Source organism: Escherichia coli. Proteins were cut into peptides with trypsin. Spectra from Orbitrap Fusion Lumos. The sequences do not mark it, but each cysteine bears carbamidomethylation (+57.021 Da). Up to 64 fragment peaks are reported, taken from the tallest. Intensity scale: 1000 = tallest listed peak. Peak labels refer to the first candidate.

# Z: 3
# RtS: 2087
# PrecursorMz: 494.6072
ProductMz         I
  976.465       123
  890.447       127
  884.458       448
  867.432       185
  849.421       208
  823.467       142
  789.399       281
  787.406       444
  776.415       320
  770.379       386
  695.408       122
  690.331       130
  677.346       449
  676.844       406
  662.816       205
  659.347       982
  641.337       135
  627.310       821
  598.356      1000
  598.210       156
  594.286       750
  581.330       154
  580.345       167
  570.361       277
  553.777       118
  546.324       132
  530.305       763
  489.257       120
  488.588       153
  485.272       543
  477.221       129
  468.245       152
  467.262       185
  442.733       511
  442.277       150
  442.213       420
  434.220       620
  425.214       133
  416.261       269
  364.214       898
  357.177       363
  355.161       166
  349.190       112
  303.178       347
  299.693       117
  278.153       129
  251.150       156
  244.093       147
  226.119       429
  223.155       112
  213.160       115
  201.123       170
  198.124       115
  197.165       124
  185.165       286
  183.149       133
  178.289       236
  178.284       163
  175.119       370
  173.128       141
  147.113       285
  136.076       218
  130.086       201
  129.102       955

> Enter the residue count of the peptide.
12 residues.

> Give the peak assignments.
y1 (175.12), y2 (303.18), y3 (416.26), y4 (530.31), y5 (659.35), y6 (787.41), y7 (884.46), y7++ (442.73), b4 (485.27), b5 (598.36), b6 (695.41), b7 (823.47), y5-H2O (641.34), y6-NH3 (770.38), y7-NH3 (867.43), y7-NH3++ (434.22), b4-H2O (467.26), b4-NH3 (468.25), b5-H2O (580.35), b5-NH3 (581.33), a5 (570.36), internal PQ-CO (198.12), internal PQ (226.12), internal NE (244.09), internal PQE (355.16), internal LNE (357.18)

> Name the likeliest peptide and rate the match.
KLNEIPQENIQR (99%)